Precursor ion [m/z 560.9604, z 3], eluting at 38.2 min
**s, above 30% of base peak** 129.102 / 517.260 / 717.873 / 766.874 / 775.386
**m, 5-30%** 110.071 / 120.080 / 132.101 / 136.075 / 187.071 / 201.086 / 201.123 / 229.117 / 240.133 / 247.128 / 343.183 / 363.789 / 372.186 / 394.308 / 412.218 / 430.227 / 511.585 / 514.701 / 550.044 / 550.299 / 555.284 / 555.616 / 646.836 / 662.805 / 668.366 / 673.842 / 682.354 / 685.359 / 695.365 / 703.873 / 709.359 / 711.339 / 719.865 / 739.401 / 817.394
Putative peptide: KNGRYSISRTEAADL [good, 90%]
Modified residues: none | Molecular formula: C70H117N23O25 | Protein match: CD44 antigen (CD44, P16070) | Organism: Homo sapiens | Precursor neutral mass: 1679.859 Da
Peak identities: 775.39 y7, 717.87 b13 2+, 766.87 b14-NH3 2+, 132.10 y1, 247.13 y2, 555.62 prec-NH3 3+ isotope, 709.36 b13-NH3 2+, 682.35 b12 2+, 201.12 int. SI, 187.07 int. AD, 555.28 prec-NH3 3+, 719.87 y13 2+, 673.84 b12-NH3 2+, 136.08 imm(Y), 229.12 y2-H2O, 646.84 b11 2+, 201.09 int. EA

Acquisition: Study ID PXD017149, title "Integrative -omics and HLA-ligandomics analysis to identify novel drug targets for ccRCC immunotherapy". Biological source: Homo sapiens. The sample: material: tumor tissue; clinical group: clear cell renal cell carcinoma; extract: HLA class II peptides (Tü39 and L243 immunoprecipitation). Enzyme: none (no digestion step). Instrument: LTQ Orbitrap; fragmentation: HCD.